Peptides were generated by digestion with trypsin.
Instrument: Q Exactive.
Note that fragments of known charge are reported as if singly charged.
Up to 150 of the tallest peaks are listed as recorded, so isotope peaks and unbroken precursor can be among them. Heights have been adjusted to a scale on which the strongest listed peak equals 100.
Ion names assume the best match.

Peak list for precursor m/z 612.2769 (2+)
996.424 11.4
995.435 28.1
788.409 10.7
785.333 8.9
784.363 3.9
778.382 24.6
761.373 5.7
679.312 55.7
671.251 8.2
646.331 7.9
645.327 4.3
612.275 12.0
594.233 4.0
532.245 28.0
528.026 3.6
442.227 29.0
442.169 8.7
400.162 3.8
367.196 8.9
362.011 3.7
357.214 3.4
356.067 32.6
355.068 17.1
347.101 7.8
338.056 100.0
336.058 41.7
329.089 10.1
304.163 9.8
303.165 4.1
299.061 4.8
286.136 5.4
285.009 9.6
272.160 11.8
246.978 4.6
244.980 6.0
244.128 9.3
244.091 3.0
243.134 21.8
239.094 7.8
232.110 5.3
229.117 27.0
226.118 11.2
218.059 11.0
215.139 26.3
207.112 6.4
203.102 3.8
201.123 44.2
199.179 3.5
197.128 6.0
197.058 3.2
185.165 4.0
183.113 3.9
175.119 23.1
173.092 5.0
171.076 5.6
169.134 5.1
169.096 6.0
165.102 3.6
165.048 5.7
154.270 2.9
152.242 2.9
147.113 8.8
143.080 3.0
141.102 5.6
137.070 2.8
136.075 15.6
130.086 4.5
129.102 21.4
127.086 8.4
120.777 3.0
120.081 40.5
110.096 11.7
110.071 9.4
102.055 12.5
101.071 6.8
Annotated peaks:
ion	m/z
E immonium	102.055
F immonium	120.081
y1	175.119
a2	201.123
b2	229.117
b3	286.136
y2	304.163
internal EGC(+57.02)-H2O	329.089
internal EGC(+57.02)	347.101
y5	532.245
parent++	612.275
y6	679.312
y7	778.382
y9	995.435
Assignment: VEGC(+57.02)VFGNGER
Estimated probability: 0.99
Chemical formula: C50H78N16O18S | Calculated mass: 1222.5401 Da